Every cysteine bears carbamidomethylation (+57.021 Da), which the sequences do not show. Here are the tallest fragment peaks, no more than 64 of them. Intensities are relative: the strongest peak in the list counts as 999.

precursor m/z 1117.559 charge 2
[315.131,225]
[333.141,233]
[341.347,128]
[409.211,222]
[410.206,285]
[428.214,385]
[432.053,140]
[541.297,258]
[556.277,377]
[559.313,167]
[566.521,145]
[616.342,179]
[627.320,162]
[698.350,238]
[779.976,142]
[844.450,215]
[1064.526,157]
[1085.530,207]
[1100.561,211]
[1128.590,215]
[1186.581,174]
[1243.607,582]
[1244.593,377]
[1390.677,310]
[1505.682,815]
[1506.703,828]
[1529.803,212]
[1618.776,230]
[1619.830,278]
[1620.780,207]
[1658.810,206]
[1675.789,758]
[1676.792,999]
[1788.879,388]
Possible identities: {"STGSILGIDFGTTNTAAAFFDK": "90%"}
Calculated mass: 2233.0903 Da
Matched intensity: 67%
Cleavages seen: 13 of 21
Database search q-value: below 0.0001
From protein: DnaK family protein (MXAN_5159, Q1D211)
Measured neutral mass: 2233.103 Da
Order taken from the database: S1-S4, T13-A16, F20-K22
Fragment assignments:
315.131 b4-H2O
333.141 b4
409.211 y3
428.214 b5-H2O
541.297 b6-H2O
556.277 y4
559.313 b6
616.342 b7
627.320 y5
698.350 y6
844.450 b9
1085.530 y10
1186.581 y11
1243.607 y12
1390.677 y13
1505.682 y14
1618.776 y15
1675.789 y16
1676.792 y16 iso1
1788.879 y17

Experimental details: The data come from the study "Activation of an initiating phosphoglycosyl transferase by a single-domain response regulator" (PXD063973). The sample was sourced from Myxococcus xanthus DK 1622. Sample details: strain: DK1622 background; material: cells. Cleavage enzyme: trypsin. Spectra from Orbitrap Exploris 480, fragmentation method HCD.